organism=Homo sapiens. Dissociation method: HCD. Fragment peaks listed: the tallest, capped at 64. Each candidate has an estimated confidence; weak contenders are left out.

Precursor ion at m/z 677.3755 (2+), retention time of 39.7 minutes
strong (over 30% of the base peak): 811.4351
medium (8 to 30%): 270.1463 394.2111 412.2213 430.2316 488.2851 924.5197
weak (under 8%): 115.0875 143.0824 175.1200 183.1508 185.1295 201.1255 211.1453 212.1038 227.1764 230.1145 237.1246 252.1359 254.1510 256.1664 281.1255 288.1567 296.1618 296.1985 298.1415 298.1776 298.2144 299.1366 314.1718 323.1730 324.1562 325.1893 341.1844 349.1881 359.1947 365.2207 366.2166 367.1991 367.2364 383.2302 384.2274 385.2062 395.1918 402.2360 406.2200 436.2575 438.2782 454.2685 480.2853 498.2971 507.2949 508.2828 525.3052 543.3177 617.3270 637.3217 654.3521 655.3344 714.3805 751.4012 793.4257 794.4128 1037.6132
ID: AASSLIPPEAIER
Estimated confidence: firm, 99%
Close rivals: -
Formula: C59H100N16O20
Calculated mass: 1352.7300 Da
Error: +4.8 ppm
Matched intensity: 71%
Cleavages seen: 9 of 12
Measured neutral mass: 1352.736 Da
Fragment ions:
a(2) 115.09
b(2) 143.08
y(1) 175.12
IP-CO internal 183.15
AI internal 185.13
SL internal 201.13
IP internal 211.15
b(3)-H2O 212.10
LI internal 227.18
b(3) 230.11
SSL-H2O internal 270.15
SSL internal 288.16
EAI-H2O internal 296.16
PEA internal 298.14
b(4)-H2O 299.14
EAI internal 314.17
PPE internal 324.16
ASSL internal 359.19
PPEA internal 395.19
a(5) 402.24
y(7)++ 406.22
b(5)-H2O 412.22
b(5) 430.23
y(4) 488.29
PPEAI internal 508.28
b(6)-H2O 525.31
b(6) 543.32
y(5) 617.33
PPEAIE internal 637.32
y(6) 714.38
y(7)-H2O 793.43
y(7)-NH3 794.41
y(7) 811.44
y(8) 924.52
y(9) 1037.61